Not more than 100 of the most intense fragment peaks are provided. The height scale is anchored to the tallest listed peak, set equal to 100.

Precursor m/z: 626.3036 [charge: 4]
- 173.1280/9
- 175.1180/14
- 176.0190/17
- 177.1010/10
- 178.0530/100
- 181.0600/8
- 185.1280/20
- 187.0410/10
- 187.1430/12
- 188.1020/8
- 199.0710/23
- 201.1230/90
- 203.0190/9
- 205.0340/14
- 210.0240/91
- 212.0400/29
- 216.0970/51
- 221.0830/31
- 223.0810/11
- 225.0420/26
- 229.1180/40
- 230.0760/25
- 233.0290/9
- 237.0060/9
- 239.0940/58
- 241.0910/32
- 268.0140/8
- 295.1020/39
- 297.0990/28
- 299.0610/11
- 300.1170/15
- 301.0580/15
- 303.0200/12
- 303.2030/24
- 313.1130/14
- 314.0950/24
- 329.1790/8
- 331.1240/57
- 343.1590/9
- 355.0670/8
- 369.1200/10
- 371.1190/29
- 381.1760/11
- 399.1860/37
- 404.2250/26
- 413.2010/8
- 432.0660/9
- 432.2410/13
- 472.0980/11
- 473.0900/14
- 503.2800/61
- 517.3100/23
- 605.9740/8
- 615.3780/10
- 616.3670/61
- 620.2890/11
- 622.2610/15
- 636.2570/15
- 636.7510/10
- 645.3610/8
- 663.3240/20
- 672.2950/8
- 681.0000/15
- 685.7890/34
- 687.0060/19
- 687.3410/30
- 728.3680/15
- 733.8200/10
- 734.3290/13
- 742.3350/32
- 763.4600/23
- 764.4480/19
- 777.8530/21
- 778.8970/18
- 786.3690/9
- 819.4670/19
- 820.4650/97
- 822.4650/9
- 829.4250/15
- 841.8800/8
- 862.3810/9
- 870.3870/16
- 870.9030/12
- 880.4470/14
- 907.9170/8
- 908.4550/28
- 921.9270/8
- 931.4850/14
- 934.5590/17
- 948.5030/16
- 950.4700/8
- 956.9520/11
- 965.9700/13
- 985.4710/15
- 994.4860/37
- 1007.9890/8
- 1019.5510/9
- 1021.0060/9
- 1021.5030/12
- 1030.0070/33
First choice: not identified

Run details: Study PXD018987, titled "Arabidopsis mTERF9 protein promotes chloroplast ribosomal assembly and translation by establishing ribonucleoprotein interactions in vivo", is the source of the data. Organism: Arabidopsis thaliana. Enzymatic digestion was performed using trypsin. The peptides were measured on Q Exactive.